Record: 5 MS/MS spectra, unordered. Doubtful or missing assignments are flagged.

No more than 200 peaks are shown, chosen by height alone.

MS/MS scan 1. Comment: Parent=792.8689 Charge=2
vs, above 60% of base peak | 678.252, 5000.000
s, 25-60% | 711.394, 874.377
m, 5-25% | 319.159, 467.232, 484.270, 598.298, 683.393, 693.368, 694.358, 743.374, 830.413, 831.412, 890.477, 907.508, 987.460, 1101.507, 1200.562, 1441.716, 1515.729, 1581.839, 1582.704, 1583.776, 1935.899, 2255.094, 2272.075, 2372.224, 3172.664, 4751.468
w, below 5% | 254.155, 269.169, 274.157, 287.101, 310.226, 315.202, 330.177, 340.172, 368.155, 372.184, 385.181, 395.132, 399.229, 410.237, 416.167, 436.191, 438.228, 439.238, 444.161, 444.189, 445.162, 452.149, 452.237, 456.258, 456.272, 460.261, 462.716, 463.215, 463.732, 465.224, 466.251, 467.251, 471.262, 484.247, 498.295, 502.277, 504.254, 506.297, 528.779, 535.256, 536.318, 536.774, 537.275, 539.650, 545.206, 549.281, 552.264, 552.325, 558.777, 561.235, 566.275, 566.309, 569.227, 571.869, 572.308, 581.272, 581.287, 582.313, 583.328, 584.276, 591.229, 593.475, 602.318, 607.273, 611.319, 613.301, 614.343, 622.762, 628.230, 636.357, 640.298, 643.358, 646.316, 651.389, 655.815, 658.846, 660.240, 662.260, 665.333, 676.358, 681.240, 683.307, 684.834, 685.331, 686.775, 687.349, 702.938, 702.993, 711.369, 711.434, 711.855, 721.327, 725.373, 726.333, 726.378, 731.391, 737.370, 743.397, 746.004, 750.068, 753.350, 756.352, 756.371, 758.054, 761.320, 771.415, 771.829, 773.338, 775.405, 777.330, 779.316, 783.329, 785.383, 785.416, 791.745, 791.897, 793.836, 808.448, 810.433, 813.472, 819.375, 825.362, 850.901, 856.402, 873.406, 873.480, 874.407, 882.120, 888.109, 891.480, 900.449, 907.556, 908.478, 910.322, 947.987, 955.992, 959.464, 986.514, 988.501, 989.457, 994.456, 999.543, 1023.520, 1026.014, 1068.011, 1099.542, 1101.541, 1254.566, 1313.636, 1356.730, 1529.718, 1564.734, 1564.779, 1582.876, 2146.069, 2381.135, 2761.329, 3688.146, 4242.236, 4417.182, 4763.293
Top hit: GAQQVNLPVPEGC[+57.0215]TD (confidence 90%)
Explained intensity: 32%; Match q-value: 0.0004; Species: Arabidopsis thaliana
Assignments:
395.132	y3 +C[+57.0215]TD
452.149	y4 +G
678.252	y6 +PE
777.330	y7 +V
874.377	y8 +P
987.460	y9 +L
1101.507	y10 +N
1200.562	y11 +V
385.181	b4
484.247	b5 +V
598.298	b6 +N
711.369	b7 +L
808.448	b8 +P
907.508	b9 +V
660.240	y6-H2O
368.155	b4-NH3
466.251	b5-H2O
467.232	b5-NH3
581.272	b6-NH3
693.368	b7-H2O
694.358	b7-NH3
890.477	b9-NH3
456.258	a5
683.393	a7
444.161	internal PEGC[+57.0215]
545.206	internal PEGC[+57.0215]T
445.162	internal PEGC[+57.0215]+i
891.480	b9-NH3+i

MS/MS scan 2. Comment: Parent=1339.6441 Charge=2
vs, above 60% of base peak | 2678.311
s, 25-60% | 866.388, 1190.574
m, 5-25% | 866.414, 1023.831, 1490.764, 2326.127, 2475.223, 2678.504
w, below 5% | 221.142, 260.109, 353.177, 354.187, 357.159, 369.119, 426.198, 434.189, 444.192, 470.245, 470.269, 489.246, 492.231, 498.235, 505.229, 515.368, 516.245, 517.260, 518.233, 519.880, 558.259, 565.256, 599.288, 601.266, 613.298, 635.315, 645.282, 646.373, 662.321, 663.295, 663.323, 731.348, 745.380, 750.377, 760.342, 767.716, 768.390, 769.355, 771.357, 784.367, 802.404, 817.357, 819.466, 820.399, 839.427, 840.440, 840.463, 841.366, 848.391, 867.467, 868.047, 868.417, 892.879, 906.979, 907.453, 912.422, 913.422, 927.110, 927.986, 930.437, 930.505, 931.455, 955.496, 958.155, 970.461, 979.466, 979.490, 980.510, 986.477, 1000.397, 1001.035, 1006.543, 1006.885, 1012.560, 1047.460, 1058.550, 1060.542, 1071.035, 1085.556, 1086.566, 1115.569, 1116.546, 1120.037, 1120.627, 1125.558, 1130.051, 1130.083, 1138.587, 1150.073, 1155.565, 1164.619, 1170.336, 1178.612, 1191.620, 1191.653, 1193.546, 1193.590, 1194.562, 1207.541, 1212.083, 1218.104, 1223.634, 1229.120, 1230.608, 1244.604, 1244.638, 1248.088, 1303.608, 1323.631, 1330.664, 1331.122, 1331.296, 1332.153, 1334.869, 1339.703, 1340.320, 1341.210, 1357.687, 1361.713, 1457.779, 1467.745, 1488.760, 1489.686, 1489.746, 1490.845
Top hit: IAATMENAQKGEIMPNIPQMSAFW (confidence 90%)
Explained intensity: 53%; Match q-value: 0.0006; Species: Escherichia coli
Assignments:
866.388	y7
979.466	y8 +I
1190.574	y10 +PN
1212.083	y21²⁺
731.348	b7
930.437	b9 +AQ
1058.550	b10 +K
1115.569	b11 +G
1244.604	b12 +E
1357.687	b13 +I
955.496	b18²⁺
492.231	y4-H2O
848.391	y7-H2O
1303.608	y11-H2O
866.414	y15-NH3²⁺
470.245	b5-H2O
599.288	b6-H2O
784.367	b8-H2O
912.422	b9-H2O
1120.037	b21-NH3²⁺
1155.565	b22-NH3²⁺
1330.664	parent-H2O²⁺
1331.122	parent-NH3²⁺
2678.311	parent
357.159	internal PQM
444.192	internal PQMS
913.422	b9-H2O+i

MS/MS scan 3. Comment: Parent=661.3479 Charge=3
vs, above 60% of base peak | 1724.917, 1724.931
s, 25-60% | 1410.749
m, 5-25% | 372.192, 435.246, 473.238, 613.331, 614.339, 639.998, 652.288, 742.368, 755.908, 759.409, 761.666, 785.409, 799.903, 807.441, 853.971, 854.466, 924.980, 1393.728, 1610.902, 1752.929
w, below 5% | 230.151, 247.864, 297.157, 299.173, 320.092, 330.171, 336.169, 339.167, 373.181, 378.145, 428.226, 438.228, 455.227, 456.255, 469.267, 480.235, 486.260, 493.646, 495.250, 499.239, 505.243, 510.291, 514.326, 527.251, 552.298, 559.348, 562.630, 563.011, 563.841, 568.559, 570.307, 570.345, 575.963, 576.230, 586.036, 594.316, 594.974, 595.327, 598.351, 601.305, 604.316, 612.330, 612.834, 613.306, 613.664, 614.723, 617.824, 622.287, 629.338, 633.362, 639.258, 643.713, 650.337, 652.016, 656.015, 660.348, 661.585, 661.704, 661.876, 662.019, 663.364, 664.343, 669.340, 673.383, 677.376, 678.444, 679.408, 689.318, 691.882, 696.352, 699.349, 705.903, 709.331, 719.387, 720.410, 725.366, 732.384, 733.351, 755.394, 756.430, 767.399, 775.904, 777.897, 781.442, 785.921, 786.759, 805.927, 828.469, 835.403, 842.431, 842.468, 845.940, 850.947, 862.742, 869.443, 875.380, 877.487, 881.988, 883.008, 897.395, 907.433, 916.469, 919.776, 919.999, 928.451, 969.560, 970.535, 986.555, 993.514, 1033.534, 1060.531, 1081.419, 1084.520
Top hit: [+57.0215]-SLNTVWAQHLSEEVRR (confidence 35%)
Assignments:
612.834	y10²⁺
1410.749	y11 +W
755.394	y12²⁺ +V
805.927	y13²⁺ +T
1724.917	y14 +N
613.331	y15³⁺ +L
372.192	b3 +[+57.0215]-SLN
473.238	b4 +T
604.316	b10²⁺
1393.728	y11-NH3
455.227	b4-H2O
230.151	a2
330.171	internal LSE
613.664	y15³⁺+i

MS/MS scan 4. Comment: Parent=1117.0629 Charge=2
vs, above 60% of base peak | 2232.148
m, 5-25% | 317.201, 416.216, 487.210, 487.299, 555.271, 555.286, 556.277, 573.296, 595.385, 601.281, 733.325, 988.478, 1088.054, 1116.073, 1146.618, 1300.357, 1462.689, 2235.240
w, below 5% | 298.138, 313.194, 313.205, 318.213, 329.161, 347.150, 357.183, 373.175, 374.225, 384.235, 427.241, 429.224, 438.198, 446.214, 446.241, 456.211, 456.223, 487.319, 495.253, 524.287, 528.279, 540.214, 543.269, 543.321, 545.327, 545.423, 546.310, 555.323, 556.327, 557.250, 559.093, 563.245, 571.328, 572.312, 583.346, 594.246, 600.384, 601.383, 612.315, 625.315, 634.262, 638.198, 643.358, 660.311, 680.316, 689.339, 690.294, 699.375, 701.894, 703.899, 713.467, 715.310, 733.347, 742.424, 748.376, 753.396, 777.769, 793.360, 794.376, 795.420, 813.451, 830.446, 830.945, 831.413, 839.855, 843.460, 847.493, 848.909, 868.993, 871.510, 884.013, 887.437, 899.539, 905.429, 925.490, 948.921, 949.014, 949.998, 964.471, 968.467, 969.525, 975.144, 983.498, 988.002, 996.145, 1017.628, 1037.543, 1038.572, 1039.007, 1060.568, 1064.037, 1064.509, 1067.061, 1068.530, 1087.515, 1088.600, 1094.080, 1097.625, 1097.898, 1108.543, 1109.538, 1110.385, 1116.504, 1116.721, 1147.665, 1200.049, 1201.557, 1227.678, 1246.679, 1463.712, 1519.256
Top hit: SAVESVC[+57.0215]PGVVSC[+57.0215]ADIIAVAAR with an M+2 precursor (confidence 60%)
Assignments:
487.299	y5
600.384	y6 +I
713.467	y7 +I
899.539	y9 +AD
573.296	b6
733.325	b7 +C[+57.0215]
1064.037	y21-NH3²⁺
456.211	b5-H2O
555.271	b6-H2O
715.310	b7-H2O
968.467	b10-H2O
556.277	b6-H2O+i
601.383	y6+i

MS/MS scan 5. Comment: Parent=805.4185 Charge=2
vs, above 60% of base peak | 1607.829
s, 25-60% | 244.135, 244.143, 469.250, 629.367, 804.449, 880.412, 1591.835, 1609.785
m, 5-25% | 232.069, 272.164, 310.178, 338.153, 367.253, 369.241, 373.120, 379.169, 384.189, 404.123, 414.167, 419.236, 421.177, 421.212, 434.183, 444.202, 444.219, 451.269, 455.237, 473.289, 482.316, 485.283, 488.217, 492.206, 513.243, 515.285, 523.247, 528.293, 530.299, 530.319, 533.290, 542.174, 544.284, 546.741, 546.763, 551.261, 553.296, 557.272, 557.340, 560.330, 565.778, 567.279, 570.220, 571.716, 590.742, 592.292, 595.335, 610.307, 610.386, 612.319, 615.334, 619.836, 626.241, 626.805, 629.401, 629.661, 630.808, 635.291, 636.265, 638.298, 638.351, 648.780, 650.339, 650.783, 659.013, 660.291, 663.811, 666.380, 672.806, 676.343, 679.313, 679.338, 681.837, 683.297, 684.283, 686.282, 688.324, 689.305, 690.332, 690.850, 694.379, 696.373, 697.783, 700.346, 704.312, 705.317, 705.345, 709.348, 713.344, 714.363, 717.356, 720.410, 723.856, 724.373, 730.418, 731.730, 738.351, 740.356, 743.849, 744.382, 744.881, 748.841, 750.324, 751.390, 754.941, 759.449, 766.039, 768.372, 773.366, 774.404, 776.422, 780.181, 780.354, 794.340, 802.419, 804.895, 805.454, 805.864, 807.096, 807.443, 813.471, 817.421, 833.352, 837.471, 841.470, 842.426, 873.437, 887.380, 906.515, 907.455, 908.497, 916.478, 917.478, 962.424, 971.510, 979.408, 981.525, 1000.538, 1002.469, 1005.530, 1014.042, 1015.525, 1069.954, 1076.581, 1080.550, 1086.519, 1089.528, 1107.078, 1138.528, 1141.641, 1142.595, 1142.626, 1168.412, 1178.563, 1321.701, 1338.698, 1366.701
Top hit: GPIVYVTEGPQPQPQ (confidence 55%)
Assignments:
469.250	y4
880.412	y8
1080.550	y10 +VT
530.299	b5
629.367	b6 +V
730.418	b7 +T
916.478	b9 +EG
1366.701	b13

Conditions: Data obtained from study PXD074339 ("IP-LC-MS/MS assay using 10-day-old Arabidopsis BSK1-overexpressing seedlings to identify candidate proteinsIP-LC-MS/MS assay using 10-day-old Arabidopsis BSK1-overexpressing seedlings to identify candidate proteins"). The biological material was derived from Arabidopsis thaliana. The sample: material: seedlings; time: 10 days; extract: anti-GFP immunoprecipitation. The protein sample was treated with trypsin for digestion. Run on timsTOF Pro, fragmented with CID.